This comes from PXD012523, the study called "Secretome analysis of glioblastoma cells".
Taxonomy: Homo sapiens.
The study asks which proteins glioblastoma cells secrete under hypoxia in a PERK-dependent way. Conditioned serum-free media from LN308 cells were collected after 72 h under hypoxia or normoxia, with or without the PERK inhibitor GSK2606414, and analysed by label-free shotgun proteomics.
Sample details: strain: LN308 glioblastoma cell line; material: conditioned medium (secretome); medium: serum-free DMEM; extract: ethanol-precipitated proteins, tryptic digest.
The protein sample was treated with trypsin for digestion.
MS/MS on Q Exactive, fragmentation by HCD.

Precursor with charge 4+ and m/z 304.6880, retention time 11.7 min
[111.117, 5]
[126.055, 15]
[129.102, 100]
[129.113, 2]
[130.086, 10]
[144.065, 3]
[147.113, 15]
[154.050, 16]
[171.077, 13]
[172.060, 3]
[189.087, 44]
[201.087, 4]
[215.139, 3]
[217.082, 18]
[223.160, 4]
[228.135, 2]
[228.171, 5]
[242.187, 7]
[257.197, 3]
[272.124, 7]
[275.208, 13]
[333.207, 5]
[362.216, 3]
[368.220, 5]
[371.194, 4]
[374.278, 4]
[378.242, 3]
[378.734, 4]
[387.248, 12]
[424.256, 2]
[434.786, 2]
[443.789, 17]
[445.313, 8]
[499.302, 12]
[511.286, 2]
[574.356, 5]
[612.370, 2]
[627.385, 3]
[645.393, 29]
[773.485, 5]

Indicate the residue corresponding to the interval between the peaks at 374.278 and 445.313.
Subtraction gives 71.035, which matches the residue mass of alanine (A) (71.037).

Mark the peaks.
129.102 = y1-H2O | 645.393 = y6 | 443.789 = y8++ | 147.113 = y1 | 275.208 = y2 | 387.248 = y7++ | 499.302 = y9-H2O++ | 130.086 = y1-NH3 | 445.313 = y4 | 272.124 = int. AEA | 368.220 = y10+++ | 574.356 = y5 | 773.485 = y7 | 378.734 = y7-NH3++ | 371.194 = int. AEAV | 374.278 = y3 | 223.160 = y4++ | 257.197 = y2-H2O | 378.242 = y7-H2O++ | 627.385 = y6-H2O | 434.786 = y8-H2O++

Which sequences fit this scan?
ISELKAEAVKK (99%)